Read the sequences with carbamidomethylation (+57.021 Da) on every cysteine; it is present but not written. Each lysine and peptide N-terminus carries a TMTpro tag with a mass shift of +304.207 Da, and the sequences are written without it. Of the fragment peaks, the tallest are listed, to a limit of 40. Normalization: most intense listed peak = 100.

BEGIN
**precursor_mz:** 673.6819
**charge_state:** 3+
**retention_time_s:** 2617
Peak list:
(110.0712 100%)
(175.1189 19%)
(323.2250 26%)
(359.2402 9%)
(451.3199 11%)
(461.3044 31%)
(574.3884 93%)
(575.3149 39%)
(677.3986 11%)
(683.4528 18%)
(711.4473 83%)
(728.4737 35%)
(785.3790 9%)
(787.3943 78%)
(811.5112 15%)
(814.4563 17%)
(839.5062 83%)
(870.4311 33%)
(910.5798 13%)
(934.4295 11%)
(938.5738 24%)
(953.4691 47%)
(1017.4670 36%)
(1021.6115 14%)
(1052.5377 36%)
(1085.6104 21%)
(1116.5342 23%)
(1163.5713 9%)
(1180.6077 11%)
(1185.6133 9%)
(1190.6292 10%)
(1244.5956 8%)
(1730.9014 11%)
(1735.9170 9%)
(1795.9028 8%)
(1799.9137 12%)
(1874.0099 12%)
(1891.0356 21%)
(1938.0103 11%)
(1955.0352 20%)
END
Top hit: GVLHQVM(ox)M(ox)PDSEALR
Probability correct: 99%
Runners-up: -
Modified residues: oxidation on M7 and oxidation on M8 | Molecular formula: C79[13C]7H144N22[15N]2O27S2 | Error: -0.5 ppm | Share of listed intensity explained: 69% | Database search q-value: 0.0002 | Species: Rattus norvegicus | Precursor neutral mass: 2018.024 Da | Stretches of unproven order: G1-V2, P9-D10, S11-E12, A13-L14
Peak labels:
110.0712  H immonium
175.1189  y1
359.2402  y3
461.3044  b2
574.3884  b3
575.3149  y5
683.4528  a4
711.4473  b4
787.3943  y7
811.5112  a5
839.5062  b5
870.4311  y8-CH4SO
910.5798  a6
934.4295  y8
938.5738  b6
1017.4670  y9-CH4SO
1021.6115  b7-CH4SO
1085.6104  b7
1116.5342  y10-CH4SO
1244.5956  y11-CH4SO

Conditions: Source species: Rattus norvegicus. The sample: material: hippocampus; time: young adult (8 weeks old at start); tmt mix: ethanol gavage and water gavage rats; fraction: 22. The protease used was trypsin. Instrument = Q Exactive HF.